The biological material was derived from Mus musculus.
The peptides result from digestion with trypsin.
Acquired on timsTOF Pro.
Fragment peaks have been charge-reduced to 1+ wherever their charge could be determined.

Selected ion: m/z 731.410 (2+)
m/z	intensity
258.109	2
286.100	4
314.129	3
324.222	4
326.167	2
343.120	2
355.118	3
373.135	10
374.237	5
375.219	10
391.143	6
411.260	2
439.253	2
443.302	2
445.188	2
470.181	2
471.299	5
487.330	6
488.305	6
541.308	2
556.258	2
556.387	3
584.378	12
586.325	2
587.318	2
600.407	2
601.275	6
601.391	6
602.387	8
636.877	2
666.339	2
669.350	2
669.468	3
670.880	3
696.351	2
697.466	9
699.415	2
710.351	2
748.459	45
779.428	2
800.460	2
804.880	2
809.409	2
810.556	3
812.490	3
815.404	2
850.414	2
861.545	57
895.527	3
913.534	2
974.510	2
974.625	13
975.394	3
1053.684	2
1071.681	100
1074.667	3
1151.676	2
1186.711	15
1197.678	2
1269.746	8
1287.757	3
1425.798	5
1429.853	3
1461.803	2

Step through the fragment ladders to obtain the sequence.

The precursor has m/z 731.410 and charge 2+, which gives a neutral mass of 1460.805 Da.

y ions in order from the C-terminus, measured from water plus a proton (19.018):
y? 375.219: +356.201 = a gap that this step does not resolve
y? 488.305: +113.086 = L/I
y? 601.391: +113.086 = L/I
y? 748.459: +147.068 = F
y? 861.545: +113.086 = L/I
y? 974.625: +113.080 = L/I
y? 1071.681: +97.056 = P
y? 1186.711: +115.030 = D
y? 1287.757: +101.046 = T
Delta mass, final y ion to intact peptide (MH+): 174.06 = tentatively S + S

b ladder as read from the N-terminus, with a proton (1.007) as the base:
b? 391.143: +390.136 = a gap that this step does not resolve
b? 601.275: +210.132 = a gap, perhaps L/I + P
b? 974.510: +373.235 = a gap that this step does not resolve

Combined: (174.06 Da)TDPLLFLL(356.201 Da). These steps give only the mass of each gap. L stands for leucine or isoleucine, which have the same mass.

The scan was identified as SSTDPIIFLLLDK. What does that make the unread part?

174.06 Da is SS, whose residues add up to 174.064.
356.201 Da is LDK, whose residues add up to 356.206.
The peptide's calculated mass is 1460.813 Da.

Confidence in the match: confident
Peak assignments: b3-H2O 258.109; b4-H2O 373.135; y3 375.219; b4 391.143; int(DPII) 439.253; b5-H2O 470.181; int(PIIF) 471.299; int(IIFL) 487.330; y4 488.305; int(PIIFL) 584.378; b6 601.275; y5 601.391; b7-H2O 696.351; int(PIIFLL) 697.466; y6 748.459; y7 861.545; b9 974.510; y8 974.625; y9-H2O 1053.684; y9 1071.681; y10 1186.711; y11-H2O 1269.746; y11 1287.757